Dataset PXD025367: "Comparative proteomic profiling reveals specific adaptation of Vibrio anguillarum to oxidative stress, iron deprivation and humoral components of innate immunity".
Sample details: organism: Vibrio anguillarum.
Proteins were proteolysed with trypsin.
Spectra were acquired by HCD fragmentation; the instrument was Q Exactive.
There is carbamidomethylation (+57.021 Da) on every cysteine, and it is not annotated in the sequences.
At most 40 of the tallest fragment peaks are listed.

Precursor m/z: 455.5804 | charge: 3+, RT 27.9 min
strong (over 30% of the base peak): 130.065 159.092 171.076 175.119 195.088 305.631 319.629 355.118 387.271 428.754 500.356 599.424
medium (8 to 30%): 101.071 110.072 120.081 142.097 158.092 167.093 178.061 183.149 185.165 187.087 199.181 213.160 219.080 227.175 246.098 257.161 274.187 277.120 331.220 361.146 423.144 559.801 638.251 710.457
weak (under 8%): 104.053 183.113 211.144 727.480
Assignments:
  175.119 y1 +R
  274.187 y2 +V
  387.271 y3 +L
  500.356 y4 +L
  599.424 y5 +V
  727.480 y6 +Q
  195.088 b2 +GH
  355.118 b3 +C
  178.061 b3++
  638.251 b5 +PW
  319.629 b5++
  158.092 y1-NH3
  257.161 y2-NH3
  710.457 y6-NH3
  167.093 a2
  185.165 int VL-CO
  199.181 int LL-CO
  213.160 int VL
  227.175 int LL
  101.071 immonium Q
  110.072 immonium H
  159.092 immonium W
Likeliest peptide: GHCPWQVLLVR
Confidence: 99%
Lower-ranked matches: n/a
Modified residues: only the fixed ones
Calculated monoisotopic mass: 1363.7183 Da
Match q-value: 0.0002
Order taken from the database: G1-H2, P4-W5